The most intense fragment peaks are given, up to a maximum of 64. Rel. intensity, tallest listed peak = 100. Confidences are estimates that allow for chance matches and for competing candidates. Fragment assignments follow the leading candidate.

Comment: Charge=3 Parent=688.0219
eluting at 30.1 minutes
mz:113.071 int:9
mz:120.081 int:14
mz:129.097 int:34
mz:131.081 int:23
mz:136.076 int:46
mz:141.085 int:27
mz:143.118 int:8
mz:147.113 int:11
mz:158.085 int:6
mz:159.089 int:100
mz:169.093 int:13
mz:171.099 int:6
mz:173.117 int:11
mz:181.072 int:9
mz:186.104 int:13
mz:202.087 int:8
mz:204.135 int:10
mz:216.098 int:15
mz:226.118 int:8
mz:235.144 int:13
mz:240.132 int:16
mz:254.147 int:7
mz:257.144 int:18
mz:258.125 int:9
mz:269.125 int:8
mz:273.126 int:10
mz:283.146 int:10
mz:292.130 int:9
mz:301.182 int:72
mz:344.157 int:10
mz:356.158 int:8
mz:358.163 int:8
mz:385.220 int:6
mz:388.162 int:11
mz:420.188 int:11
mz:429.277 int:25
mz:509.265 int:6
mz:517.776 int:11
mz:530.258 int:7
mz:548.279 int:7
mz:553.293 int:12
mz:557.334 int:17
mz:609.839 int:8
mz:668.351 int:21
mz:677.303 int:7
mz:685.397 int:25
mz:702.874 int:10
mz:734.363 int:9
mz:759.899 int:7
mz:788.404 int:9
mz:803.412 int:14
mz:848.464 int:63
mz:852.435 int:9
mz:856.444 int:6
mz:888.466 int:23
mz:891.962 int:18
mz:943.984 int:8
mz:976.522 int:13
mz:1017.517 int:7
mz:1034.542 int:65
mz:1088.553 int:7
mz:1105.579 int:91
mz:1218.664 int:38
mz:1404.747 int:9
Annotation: none made
Top candidate: none found
Measured neutral mass: 2061.044 Da

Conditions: The analysed material came from Homo sapiens. Sample details: material: amniotic fluid. Digestion enzyme: trypsin. Note that the instrument was Orbitrap Exploris 480.